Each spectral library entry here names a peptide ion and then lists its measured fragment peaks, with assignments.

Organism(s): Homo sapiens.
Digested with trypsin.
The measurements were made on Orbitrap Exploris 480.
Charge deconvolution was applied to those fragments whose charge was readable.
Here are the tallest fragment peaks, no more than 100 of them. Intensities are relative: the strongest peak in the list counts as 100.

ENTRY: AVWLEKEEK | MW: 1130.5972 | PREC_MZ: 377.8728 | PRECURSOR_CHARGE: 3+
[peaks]
119.050=2.3;120.081=35.4;127.087=6.8;129.067=3.7;129.103=44.4 y1-H2O;
130.066=6.0;130.087=13.2 y1-NH3;132.082=9.9;136.077=100.0;141.103=2.7;
143.119=88.4 a2;147.045=3.5;147.114=32.7 y1;158.061=8.8;159.078=1.9;
159.093=38.2 W immonium;159.113=2.1;169.098=2.1;170.061=9.0;171.114=17.4 b2;
173.129=5.3;175.120=8.8;183.150=4.2;187.088=3.4;197.129=3.3;
200.144=3.3;201.125=7.9;211.145=1.9;215.141=2.9;219.114=2.2;
219.150=21.9;226.156=5.8;234.147=4.0;235.110=3.0;240.136=4.5;
243.152=4.8;244.167=41.6;247.145=6.0;255.150=8.0;258.144=6.9 y2-H2O;
272.177=20.5;276.156=10.9 y2;278.155=25.9;286.156=5.7;299.140=34.1;
300.174=3.3;315.205=11.9;326.174=1.9;327.135=8.0;343.210=5.4;
355.211=2.8 b6-H2O(2+);372.888=2.2;387.189=6.2 y3-H2O;387.275=2.8;393.181=6.5;
403.235=2.0;403.740=2.4;405.200=4.8 y3;428.290=29.6;440.223=1.9;
460.279=6.4;478.275=3.4;500.272=3.2 LEKE internal;508.208=31.6;513.352=3.2;
513.365=3.2;533.296=7.2 y4;575.289=2.0;591.354=21.0;592.342=6.8;
606.331=2.1;628.382=2.6;637.272=2.1;637.335=2.2;644.329=9.1 y5-H2O;
655.278=75.9;662.339=35.3 y5;669.329=4.2;674.343=5.9;686.354=5.0;
690.364=3.0;718.386=3.8;735.398=2.3;737.360=3.8;753.414=13.2;
757.410=2.9 y6-H2O;775.425=52.9 y6;787.424=9.1;798.377=2.7;813.404=7.0;
815.397=3.9;838.521=8.1;901.455=5.6;916.486=12.1;926.468=2.5;
944.477=32.8 y7-NH3;961.504=57.1 y7;1017.553=2.5;1060.573=12.6 y8;1195.700=2.1
Estimated probability: 0.99

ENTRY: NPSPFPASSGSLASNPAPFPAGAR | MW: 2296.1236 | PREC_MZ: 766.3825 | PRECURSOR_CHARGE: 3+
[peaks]
169.098=3.1 PA internal;175.119=1.6 y1;185.094=1.0 PS internal;185.130=1.1 LA internal;185.166=3.7;
195.078=1.2 b2-NH3;199.110=1.6;212.104=6.7 b2;213.161=9.9;217.134=2.4 PF-CO internal;
227.103=5.7;236.139=1.3 y5(2+);245.129=2.2 PF internal;272.174=2.0;282.111=1.0 b3-NH3;
284.198=38.2;298.215=1.3;299.136=1.6 b3;369.288=8.2;376.163=1.4;
397.282=6.0;471.270=7.0 y5;482.237=1.7;486.308=2.1;489.249=1.2;
543.260=4.4 b5;579.308=1.1;618.340=1.4 y6;671.336=1.2;711.346=2.7 b7;
715.392=46.8 y7;723.388=2.6;725.435=5.6;786.428=5.2 y8;798.381=1.5 b8;
839.397=2.2;883.482=41.1 y9;885.467=1.2;909.518=34.7;924.429=2.0 b10-H2O;
938.468=1.9;942.436=1.6 b10;952.501=2.1;997.530=2.9 y10;998.518=1.2;
1001.476=1.4 a11;1008.497=1.1;1011.455=13.6 b11-H2O;1029.470=9.6 b11;1038.559=2.8;
1084.553=5.1 y11;1124.540=8.1 b12-H2O;1135.615=100.0;1142.557=5.5 b12;1155.593=2.2 y12;
1213.592=4.9 b13;1248.701=9.7;1267.605=1.4;1282.609=3.0 b14-H2O;1285.615=3.5;
1300.629=1.9 b14;1318.678=1.2;1319.735=1.9;1368.655=1.2;1396.653=1.9 b15-H2O;
1396.666=1.3;1414.660=4.2 b15;2079.962=2.9;2280.081=3.1
Estimated probability: 0.95